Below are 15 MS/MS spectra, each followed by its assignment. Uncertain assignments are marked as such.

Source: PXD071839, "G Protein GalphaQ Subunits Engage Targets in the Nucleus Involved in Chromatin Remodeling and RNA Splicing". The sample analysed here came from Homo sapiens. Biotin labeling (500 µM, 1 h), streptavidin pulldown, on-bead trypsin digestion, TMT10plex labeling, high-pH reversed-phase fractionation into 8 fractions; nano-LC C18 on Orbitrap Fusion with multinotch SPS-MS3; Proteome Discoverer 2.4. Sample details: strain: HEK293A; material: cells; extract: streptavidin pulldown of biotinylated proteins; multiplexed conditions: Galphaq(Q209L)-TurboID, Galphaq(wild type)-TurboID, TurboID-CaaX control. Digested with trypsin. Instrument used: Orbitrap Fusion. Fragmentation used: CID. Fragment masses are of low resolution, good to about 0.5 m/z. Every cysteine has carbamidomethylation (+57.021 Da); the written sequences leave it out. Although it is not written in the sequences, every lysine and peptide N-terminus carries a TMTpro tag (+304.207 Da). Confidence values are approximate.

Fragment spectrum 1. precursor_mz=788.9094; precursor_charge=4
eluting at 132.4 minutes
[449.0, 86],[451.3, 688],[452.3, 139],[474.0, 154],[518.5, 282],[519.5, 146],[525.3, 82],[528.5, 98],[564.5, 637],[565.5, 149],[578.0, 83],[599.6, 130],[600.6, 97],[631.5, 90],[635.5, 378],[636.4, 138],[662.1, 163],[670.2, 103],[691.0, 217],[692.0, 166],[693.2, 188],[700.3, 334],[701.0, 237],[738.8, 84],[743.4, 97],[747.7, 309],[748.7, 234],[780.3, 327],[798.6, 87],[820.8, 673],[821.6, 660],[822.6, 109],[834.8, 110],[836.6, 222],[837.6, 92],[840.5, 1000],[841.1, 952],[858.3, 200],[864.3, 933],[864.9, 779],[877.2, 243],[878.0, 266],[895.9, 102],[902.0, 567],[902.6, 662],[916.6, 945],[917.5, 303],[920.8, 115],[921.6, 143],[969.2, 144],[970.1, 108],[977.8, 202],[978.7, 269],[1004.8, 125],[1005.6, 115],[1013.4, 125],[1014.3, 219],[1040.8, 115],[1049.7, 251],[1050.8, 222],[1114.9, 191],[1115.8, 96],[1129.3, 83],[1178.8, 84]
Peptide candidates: unassigned

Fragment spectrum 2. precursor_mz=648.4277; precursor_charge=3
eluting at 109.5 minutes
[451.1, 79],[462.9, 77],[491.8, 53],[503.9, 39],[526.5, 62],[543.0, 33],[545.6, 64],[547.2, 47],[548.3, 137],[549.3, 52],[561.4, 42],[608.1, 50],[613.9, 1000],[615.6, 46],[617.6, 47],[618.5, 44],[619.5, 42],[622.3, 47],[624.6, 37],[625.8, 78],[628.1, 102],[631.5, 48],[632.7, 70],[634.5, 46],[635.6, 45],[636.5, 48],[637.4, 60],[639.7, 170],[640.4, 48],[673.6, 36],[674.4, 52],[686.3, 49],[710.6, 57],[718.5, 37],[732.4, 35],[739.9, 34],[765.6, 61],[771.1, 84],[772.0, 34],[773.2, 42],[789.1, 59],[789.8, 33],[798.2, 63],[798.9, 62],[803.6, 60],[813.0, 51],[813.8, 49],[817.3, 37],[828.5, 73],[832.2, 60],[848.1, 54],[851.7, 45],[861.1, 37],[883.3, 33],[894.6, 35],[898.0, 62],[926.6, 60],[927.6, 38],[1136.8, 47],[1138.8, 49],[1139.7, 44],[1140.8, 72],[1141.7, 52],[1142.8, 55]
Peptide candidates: unidentified

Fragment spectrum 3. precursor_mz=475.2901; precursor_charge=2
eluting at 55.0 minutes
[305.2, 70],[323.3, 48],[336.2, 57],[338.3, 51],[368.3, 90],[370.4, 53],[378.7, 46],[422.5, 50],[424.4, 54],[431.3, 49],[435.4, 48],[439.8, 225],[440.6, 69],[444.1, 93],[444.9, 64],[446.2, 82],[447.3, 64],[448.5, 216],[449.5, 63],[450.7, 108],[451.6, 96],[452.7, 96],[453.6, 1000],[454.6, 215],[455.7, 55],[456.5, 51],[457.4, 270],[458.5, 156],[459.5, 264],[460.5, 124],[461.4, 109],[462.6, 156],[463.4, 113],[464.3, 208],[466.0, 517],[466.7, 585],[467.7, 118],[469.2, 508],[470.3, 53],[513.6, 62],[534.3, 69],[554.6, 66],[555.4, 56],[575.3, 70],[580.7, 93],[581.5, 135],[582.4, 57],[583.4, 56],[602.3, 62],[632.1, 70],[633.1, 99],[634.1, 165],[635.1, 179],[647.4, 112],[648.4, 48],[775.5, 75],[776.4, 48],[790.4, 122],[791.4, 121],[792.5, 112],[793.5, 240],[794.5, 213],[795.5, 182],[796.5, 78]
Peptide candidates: no peptide assigned

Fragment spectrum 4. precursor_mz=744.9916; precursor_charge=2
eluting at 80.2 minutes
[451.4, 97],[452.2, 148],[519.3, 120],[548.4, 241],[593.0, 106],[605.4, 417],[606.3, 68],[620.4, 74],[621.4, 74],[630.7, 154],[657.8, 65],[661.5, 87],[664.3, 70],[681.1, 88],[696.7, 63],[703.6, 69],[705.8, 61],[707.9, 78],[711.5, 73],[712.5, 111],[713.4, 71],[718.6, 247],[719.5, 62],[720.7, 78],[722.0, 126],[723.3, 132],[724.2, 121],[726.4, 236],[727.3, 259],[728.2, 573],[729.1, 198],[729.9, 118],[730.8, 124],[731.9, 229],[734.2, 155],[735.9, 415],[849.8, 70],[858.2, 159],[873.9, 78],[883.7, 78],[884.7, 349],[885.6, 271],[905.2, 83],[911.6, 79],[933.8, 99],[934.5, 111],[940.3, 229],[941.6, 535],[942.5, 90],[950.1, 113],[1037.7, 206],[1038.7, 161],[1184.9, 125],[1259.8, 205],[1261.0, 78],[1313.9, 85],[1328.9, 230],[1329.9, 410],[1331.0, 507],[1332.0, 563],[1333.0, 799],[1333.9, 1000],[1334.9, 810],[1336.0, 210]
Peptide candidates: none found

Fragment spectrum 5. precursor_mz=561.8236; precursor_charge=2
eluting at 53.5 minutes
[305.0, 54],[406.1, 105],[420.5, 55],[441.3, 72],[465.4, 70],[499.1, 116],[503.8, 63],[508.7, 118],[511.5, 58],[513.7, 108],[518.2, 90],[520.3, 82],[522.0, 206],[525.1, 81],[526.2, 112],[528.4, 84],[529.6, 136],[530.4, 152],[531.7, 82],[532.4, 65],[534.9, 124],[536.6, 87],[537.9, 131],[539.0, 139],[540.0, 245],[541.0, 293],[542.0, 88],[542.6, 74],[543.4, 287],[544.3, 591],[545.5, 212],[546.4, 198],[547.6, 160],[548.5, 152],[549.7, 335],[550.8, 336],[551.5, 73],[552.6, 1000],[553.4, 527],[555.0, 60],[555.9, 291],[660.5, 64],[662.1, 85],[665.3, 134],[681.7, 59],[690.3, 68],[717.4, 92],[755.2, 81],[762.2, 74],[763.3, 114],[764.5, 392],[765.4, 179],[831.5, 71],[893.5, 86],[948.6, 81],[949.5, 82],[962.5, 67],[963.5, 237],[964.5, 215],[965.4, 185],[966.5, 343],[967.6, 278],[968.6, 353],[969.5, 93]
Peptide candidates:
1. TTASPSVR - 65%
2. other - 35%
Marked peaks:
parent-H2O²⁺: 552.6
b4: 665.3
b1: 406.1
y7: 717.4
b7: 948.6
y4-NH3: 441.3
b6-H2O: 831.5

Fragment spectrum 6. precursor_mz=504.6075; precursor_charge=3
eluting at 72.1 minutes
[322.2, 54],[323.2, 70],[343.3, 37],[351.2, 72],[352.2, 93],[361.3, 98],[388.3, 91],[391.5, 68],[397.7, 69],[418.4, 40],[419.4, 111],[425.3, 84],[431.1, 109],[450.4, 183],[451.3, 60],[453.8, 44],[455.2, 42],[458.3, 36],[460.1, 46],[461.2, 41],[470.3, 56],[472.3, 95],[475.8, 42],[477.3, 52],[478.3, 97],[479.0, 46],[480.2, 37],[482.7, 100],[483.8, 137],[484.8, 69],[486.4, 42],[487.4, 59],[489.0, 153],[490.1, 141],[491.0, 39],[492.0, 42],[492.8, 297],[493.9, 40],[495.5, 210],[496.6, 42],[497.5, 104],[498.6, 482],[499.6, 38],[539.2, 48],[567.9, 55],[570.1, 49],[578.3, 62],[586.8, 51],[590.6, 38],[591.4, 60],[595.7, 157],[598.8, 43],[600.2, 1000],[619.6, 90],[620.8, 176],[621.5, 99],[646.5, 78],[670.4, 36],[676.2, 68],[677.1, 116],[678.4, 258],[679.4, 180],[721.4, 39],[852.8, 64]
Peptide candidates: unassigned

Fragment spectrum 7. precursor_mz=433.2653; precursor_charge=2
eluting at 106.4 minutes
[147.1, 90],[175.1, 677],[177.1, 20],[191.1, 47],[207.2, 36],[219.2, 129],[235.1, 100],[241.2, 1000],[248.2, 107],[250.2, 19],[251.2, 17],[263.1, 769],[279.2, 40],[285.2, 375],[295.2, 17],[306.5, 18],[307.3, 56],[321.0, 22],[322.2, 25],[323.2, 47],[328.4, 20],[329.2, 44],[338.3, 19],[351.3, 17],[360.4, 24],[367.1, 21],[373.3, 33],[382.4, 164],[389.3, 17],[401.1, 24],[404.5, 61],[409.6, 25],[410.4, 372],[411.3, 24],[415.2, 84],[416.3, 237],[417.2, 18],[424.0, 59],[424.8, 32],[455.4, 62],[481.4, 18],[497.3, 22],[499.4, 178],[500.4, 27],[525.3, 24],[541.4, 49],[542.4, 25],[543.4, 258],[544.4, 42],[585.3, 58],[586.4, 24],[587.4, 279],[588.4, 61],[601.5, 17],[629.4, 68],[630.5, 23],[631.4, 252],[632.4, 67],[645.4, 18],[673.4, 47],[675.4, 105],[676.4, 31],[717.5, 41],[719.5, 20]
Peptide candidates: no peptide assigned

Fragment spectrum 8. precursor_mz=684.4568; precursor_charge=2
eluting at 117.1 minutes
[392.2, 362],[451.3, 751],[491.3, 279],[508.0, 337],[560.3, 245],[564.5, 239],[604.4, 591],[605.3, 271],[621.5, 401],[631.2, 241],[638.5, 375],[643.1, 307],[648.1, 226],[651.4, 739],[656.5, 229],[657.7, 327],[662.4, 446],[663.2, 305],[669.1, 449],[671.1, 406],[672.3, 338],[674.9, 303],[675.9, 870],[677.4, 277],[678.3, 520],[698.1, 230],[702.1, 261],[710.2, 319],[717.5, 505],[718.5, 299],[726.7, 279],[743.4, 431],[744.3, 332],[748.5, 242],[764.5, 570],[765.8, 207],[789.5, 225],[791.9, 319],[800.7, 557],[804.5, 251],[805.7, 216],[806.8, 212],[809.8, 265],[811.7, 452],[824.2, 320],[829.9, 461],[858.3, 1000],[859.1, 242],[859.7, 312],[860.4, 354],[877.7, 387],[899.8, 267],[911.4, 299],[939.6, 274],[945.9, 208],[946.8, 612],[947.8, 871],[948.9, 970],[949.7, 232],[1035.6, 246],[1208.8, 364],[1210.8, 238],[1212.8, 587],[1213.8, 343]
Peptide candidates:
1. SVLISLK - 75%
2. SVIISIK - 15%
3. other - 10%
Marked peaks (top candidate):
y1: 451.3
y3: 651.4
b3: 604.4
y4: 764.5
b4: 717.5
y5: 877.7
b1: 392.2
b4 isotope: 718.5
b2: 491.3
b3 isotope: 605.3
b5: 804.5
y2: 564.5

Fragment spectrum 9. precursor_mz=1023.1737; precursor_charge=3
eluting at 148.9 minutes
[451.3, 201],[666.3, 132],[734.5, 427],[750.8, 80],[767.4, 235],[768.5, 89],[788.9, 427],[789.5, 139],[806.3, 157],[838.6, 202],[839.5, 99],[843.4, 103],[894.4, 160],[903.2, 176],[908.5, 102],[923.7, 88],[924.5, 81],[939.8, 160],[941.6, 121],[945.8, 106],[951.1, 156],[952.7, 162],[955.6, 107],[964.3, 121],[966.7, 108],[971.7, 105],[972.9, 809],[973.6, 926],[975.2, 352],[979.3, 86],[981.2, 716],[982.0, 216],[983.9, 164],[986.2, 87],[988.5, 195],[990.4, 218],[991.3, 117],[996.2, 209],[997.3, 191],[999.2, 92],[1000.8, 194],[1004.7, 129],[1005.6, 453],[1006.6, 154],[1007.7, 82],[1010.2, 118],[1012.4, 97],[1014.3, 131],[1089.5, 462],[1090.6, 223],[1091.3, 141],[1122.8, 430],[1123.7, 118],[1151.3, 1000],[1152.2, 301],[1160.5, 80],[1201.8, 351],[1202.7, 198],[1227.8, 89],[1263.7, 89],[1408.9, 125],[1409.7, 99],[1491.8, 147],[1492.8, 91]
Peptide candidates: no peptide assigned

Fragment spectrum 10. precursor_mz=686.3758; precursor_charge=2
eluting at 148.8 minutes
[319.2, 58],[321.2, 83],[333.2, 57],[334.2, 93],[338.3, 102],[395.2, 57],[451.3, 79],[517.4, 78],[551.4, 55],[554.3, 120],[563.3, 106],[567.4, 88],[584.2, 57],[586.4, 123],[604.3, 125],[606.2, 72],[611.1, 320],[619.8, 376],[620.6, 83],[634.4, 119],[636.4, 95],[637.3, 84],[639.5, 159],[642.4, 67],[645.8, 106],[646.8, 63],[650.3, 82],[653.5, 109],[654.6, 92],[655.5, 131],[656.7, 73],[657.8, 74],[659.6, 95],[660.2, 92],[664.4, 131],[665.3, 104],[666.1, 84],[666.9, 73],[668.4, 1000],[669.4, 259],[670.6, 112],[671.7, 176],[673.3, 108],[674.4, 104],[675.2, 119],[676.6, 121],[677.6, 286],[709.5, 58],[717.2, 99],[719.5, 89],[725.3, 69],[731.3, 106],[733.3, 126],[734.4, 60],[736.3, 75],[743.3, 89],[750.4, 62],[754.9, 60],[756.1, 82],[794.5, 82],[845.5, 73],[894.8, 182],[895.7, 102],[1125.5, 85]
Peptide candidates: no reliable match

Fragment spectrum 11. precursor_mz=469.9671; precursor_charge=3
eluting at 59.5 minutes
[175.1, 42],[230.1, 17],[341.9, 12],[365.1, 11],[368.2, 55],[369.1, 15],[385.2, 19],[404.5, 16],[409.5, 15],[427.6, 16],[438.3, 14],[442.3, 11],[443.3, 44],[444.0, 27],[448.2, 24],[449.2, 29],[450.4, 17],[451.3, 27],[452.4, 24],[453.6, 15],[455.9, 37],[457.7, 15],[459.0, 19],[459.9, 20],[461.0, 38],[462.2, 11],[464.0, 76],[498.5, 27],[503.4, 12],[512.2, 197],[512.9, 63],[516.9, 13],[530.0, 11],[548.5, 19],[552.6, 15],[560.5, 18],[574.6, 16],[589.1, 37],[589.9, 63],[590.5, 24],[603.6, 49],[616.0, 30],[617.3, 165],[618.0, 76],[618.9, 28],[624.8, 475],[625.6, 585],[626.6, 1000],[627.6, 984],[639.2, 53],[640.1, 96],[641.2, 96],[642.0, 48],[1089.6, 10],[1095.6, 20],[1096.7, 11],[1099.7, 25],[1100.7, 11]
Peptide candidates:
1. ASQKPIR - 80%
2. other - 20%
Marked peaks:
b4²⁺: 512.2
b6²⁺: 617.3
y3-NH3: 368.2
y1: 175.1
y3-NH3 isotope: 369.1

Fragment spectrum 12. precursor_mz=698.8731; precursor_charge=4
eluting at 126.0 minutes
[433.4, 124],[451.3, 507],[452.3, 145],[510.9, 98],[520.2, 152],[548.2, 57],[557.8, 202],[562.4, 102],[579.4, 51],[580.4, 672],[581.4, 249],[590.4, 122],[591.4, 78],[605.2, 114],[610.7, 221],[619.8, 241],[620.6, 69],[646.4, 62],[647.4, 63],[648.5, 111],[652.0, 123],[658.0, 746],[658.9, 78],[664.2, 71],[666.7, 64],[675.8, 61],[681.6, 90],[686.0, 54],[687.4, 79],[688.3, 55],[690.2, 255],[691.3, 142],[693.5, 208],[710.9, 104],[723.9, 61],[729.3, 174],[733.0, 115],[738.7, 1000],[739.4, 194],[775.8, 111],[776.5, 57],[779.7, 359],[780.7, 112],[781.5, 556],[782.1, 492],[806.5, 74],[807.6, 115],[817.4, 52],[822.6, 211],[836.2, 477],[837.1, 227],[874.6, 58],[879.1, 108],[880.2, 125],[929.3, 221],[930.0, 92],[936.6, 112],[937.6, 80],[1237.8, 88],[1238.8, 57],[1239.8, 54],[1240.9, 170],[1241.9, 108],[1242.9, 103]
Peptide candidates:
1. AMASLQNERDHLWNELEK - 95%
Bonds covered: 9 of 17; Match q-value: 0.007; Species: Homo sapiens; Stretches of unproven order: A1-A3, S4-D10
Marked peaks:
b16³⁺: 738.7
b14³⁺: 658.0
y2: 580.4
b17³⁺: 781.5
y1: 451.3
b12²⁺: 836.2
b11²⁺: 779.7
y2 isotope: 581.4
b13³⁺: 619.8
b13²⁺: 929.3
y4 or y10²⁺: 822.6
y3: 693.5
b12³⁺: 557.8
y15³⁺: 739.4
b11³⁺: 520.2
y1 isotope: 452.3
y1-H2O: 433.4
y5: 936.6
b10²⁺: 710.9
y5 isotope: 937.6
b4-H2O: 647.4

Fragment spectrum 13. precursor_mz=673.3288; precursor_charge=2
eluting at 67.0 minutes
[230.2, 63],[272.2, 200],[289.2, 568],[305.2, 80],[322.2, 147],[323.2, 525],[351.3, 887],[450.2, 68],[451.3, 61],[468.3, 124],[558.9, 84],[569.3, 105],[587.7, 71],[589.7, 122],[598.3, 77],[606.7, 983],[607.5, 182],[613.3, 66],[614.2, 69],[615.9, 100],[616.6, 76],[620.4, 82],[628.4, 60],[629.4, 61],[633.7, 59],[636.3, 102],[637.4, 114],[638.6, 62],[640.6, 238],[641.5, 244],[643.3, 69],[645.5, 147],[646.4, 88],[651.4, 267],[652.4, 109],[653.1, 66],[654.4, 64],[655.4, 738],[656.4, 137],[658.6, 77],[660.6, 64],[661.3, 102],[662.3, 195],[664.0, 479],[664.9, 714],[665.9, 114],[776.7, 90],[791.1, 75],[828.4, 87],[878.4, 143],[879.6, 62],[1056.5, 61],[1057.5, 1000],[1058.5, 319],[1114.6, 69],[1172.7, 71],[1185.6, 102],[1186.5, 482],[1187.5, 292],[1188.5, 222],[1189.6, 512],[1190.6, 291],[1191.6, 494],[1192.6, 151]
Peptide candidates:
1. YTQMNDNR - 30%
2. other - 70%
Marked peaks:
b6: 1057.5
y2: 289.2
parent-H2O²⁺: 664.0
b6 isotope: 1058.5
y2-NH3: 272.2
y7: 878.4
b1: 468.3
b2: 569.3
b4: 828.4

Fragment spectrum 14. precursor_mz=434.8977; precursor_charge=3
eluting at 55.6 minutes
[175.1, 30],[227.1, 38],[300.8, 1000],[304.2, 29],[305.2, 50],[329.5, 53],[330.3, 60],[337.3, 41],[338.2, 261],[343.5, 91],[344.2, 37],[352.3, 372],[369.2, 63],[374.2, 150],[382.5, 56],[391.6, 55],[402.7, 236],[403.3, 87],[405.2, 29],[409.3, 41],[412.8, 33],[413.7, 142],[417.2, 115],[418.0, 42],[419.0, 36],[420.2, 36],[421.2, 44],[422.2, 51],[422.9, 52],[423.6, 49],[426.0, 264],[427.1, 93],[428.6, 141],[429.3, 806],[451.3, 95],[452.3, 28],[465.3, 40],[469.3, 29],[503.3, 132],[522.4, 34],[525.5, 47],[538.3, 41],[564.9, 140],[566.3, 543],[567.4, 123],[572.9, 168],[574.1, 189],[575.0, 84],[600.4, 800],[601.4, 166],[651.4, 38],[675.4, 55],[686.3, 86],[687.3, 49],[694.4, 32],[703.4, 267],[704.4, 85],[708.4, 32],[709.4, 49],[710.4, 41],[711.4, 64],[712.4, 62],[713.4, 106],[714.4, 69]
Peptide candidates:
1. FNHPEQAR - 85%
2. other - 15%
Bonds covered: 5 of 7; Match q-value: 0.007; Stretches of unproven order: F1-N2, Q6-A7
Marked peaks:
y5²⁺: 300.8
parent-H2O³⁺: 429.3
y5: 600.4
b2: 566.3
b3²⁺: 352.3
b3: 703.4
y5 isotope: 601.4
y3: 374.2
b7²⁺: 564.9
y4: 503.3
b2 isotope: 567.4
y7-H2O²⁺: 417.2
b3-NH3: 686.3
b3 isotope: 704.4
y6²⁺: 369.2
a3: 675.4
b3-NH3 isotope: 687.3
b5²⁺: 465.3
y1: 175.1

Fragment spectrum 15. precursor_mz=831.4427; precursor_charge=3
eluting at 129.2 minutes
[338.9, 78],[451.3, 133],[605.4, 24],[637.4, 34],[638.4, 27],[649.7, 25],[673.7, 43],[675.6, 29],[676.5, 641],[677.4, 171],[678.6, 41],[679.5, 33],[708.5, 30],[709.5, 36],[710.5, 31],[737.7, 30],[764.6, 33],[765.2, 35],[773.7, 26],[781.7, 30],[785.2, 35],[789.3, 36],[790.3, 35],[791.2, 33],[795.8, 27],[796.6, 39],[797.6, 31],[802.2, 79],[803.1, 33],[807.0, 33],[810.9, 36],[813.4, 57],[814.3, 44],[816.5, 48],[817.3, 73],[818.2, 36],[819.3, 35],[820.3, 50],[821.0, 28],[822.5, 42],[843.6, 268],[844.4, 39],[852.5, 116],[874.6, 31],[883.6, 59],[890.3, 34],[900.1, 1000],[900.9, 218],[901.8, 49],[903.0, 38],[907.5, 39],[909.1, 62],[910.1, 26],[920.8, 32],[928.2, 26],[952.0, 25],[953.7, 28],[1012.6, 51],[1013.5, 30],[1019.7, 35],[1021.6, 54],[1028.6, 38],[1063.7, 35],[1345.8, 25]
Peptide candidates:
1. YQEYTNELQETLPQK - 95%
Bonds covered: 5 of 14; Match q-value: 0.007; Species: Homo sapiens; Stretches of unproven order: Y1-L8, E10-T11, P13-Q14
Marked peaks:
b12-H2O²⁺: 900.1
y3: 676.5
b11-H2O²⁺: 843.6
y3 isotope: 677.4
y1: 451.3
b11²⁺: 852.5
y6: 1019.7
b8: 1345.8